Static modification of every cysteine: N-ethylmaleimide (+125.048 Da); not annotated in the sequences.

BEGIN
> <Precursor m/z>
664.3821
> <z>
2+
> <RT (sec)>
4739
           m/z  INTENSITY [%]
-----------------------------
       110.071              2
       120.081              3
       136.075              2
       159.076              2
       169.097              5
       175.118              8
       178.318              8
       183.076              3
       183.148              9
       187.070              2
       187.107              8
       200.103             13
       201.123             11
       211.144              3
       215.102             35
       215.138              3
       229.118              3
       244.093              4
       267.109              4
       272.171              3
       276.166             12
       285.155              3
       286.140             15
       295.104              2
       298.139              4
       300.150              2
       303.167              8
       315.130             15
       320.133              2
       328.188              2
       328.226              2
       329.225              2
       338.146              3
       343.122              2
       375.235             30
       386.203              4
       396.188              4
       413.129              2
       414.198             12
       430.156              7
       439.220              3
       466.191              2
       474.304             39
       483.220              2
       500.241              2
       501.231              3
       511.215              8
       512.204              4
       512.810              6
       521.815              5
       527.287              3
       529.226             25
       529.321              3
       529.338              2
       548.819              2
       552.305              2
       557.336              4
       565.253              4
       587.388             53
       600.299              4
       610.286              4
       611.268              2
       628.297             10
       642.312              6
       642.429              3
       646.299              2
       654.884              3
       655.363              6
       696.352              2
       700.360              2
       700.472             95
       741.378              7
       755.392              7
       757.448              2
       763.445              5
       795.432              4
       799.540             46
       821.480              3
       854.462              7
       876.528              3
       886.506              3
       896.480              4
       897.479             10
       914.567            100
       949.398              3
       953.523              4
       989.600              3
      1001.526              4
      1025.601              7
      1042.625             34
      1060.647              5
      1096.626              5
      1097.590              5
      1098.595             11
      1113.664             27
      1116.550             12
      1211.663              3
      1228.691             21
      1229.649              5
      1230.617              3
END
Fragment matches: 175.118 -> y1 +R, 276.166 -> y2 +T, 375.235 -> y3 +V, 474.304 -> y4 +V, 587.388 -> y5 +L, 700.472 -> y6 +L, 799.540 -> y7 +V, 914.567 -> y8 +D, 1042.625 -> y9 +Q, 521.815 -> y9^2, 1113.664 -> y10 +A, 557.336 -> y10^2, 1228.691 -> y11 +D, 215.102 -> b2 +VD, 286.140 -> b3 +A, 414.198 -> b4 +Q, 529.226 -> b5 +D, 628.297 -> b6 +V, 741.378 -> b7 +L, 854.462 -> b8 +L, 953.523 -> b9 +V, 1025.601 -> y9-NH3, 512.810 -> y9-H2O^2, 548.819 -> y10-NH3^2, 1211.663 -> y11-NH3, 396.188 -> b4-H2O, 511.215 -> b5-H2O, 512.204 -> b5-NH3, 610.286 -> b6-H2O, 611.268 -> b6-NH3, 187.107 -> a2, 386.203 -> a4, 501.231 -> a5, 600.299 -> a6, 159.076 -> int DA-CO, 187.070 -> int DA, 200.103 -> int AQ, 201.123 -> int VT, 244.093 -> int QD, 315.130 -> int DAQ, 328.188 -> int DVL, 430.156 -> int DAQD
Interpretation: VDAQDVLLVVTR [near certain]
Modifications: none
Formula: C58H102N16O19
Precursor error: -0.8 ppm
Matched intensity: 76%
Bonds covered: 11 of 11
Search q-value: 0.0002
Source protein: Impact family protein (FGENESH: predicted gene_17.123, A0A0K3CP61)
Residues: 123-134
Species: Rhodotorula toruloides
Observed mass: 1326.750 Da

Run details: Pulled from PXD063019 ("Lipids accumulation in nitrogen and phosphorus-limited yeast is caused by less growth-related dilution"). Species in the dataset: Yarrowia lipolytica and Rhodotorula toruloides. Sample conditions: strain: IFO0880; material: cells; method: label-free data-dependent acquisition, Orbitrap Fusion Lumos. The proteins had been digested by trypsin. Fragmentation was done with HCD.